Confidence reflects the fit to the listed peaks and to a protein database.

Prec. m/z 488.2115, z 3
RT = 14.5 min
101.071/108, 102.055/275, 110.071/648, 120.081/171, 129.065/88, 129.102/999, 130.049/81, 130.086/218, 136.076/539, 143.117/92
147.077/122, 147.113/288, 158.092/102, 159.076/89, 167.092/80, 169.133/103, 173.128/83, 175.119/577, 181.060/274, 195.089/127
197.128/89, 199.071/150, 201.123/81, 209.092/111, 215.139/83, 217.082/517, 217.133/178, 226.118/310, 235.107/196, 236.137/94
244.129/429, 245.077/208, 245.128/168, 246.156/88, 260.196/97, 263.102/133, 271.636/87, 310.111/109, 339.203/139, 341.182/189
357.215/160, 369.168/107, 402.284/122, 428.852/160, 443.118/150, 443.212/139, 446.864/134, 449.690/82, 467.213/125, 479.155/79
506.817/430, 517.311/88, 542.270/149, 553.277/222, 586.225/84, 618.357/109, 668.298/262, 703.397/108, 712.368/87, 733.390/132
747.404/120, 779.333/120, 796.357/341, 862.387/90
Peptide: DEIDGHQDSYQR
How sure: 99%
Chemical formula: C59H87N19O25
Calculated monoisotopic mass: 1461.6120 Da
Error: +0.4 ppm
Intensity explained: 33%
Cleavages seen: 6 of 11
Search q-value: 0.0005
Residues whose order the peaks leave open: D1-E2, I3-G5, S9-Q11
Assigned peaks:
110.071 imm(H)
175.119 y1
136.076 imm(Y)
217.082 a2
796.357 y6
102.055 imm(E)
668.298 y5
553.277 y4
245.077 b2
467.213 y7++
779.333 y6-NH3
101.071 imm(Q)
158.092 y1-NH3

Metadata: Enzyme: trypsin. Fragmentation by HCD; spectra measured on Q Exactive HF.